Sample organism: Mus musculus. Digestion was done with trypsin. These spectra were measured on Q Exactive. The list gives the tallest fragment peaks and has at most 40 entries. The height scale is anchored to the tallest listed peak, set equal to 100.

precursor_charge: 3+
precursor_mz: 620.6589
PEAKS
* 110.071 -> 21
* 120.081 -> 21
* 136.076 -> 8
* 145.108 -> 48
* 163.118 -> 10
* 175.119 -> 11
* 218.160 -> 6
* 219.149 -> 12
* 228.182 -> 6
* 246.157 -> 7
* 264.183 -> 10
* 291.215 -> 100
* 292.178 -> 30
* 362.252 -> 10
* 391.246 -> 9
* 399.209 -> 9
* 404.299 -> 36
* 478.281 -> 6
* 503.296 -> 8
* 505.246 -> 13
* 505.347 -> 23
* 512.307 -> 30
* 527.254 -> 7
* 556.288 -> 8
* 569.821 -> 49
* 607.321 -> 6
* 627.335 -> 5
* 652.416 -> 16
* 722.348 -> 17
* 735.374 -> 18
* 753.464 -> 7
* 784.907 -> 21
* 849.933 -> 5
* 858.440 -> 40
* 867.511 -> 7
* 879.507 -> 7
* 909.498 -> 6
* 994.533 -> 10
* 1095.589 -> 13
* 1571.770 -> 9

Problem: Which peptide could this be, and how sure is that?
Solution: [iTRAQ4plex]-FVSEDDRNTFTLK[iTRAQ4plex]
Reliability: 0.90

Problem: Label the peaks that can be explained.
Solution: 291.22 -> y1+ +K[iTRAQ4plex]; 404.30 -> y2+ +L; 505.35 -> y3+ +T; 652.42 -> y4+ +F; 753.46 -> y5+ +T; 867.51 -> y6+ +N; 512.31 -> y7++ +R; 569.82 -> y8++ +D; 627.34 -> y9++ +D; 735.37 -> y11++ +SE; 784.91 -> y12++ +V; 292.18 -> b1+ +[iTRAQ4plex]-F; 391.25 -> b2+ +V; 478.28 -> b3+ +S; 607.32 -> b4+ +E; 722.35 -> b5+ +D; 264.18 -> a1+; 120.08 -> imm. F; 145.11 -> intact tag